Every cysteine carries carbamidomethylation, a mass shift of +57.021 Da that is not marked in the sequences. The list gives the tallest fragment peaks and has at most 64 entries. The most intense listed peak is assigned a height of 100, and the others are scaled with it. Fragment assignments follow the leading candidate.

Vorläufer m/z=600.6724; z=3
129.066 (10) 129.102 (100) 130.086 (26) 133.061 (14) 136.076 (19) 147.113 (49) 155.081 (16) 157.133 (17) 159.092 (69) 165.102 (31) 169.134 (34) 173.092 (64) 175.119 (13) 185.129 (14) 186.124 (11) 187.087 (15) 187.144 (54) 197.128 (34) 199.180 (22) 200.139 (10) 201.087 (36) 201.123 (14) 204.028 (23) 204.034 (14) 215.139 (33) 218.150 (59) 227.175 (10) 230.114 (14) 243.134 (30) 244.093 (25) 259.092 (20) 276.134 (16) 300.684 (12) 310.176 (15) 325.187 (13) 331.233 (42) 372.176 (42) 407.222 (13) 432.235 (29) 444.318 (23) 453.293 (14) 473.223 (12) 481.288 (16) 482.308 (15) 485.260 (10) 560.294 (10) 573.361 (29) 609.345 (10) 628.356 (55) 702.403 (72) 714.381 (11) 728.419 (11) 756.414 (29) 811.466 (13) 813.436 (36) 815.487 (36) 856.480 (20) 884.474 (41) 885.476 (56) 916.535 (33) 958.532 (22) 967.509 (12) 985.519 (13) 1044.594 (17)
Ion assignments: 147.113 -> y1 +K, 218.150 -> y2 +A, 331.233 -> y3 +L, 444.318 -> y4 +I, 573.361 -> y5 +E, 702.403 -> y6 +E, 815.487 -> y7 +L, 916.535 -> y8 +T, 1044.594 -> y10 +GA, 276.134 -> b2 +FQ, 432.235 -> b3 +R, 628.356 -> b5 +PV, 756.414 -> b6 +Q, 813.436 -> b7 +G, 407.222 -> b7^2, 884.474 -> b8 +A, 985.519 -> b9 +T, 129.102 -> y1-H2O, 130.086 -> y1-NH3, 200.139 -> y2-H2O, 201.123 -> y2-NH3, 967.509 -> b9-H2O, 728.419 -> a6, 856.480 -> a8, 230.114 -> int(GAT), 325.187 -> int(PVQ), 372.176 -> int(LEE), 473.223 -> int(TLEE), 481.288 -> int(QRPV), 485.260 -> int(LEEI)
Candidate: FQRPVQGATLEEILAK (prob. 99%)
Mass error: +0.7 ppm
Share of listed intensity explained: 53%
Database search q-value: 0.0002
Precursor neutral mass: 1798.995 Da

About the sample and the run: Digested with trypsin. Acquired on Q Exactive.